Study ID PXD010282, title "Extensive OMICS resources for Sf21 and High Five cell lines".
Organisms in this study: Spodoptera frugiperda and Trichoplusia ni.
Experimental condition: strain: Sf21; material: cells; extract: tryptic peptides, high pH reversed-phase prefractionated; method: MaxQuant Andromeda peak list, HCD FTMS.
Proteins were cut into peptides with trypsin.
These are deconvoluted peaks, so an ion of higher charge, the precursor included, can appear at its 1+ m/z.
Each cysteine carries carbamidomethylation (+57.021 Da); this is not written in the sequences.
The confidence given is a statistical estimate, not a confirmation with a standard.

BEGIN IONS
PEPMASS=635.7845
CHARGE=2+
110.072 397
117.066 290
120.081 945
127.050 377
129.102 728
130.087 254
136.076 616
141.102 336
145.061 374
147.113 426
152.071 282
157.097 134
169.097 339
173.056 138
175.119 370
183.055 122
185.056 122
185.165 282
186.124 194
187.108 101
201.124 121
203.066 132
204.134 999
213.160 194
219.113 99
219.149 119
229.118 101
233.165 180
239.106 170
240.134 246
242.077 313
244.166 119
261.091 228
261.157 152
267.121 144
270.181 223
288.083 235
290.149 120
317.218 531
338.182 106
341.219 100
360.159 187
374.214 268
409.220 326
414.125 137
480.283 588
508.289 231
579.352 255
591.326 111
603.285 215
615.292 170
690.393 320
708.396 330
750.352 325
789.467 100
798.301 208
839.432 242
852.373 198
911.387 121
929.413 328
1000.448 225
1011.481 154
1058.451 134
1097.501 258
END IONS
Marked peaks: y2 204.134, y1-18 129.102, imm Y 136.076, y4 480.283, y3 317.218, y1 147.113, b2-18 127.050, b2 145.061, y6 708.396, b3-18 242.077, a2 117.066, y5 579.352, y1-17 130.087, y7 839.432, internal-DGD 288.083, y2-18 186.124, internal-MEV 360.159, y9 1011.481, b5-18 414.125, y2-17 187.108
Likeliest peptide: GSDGDMEVYLGK, near certain, 99%
PTMs: none
Bond coverage: 9 of 11
Order taken from the database: G1-S2, G4-D5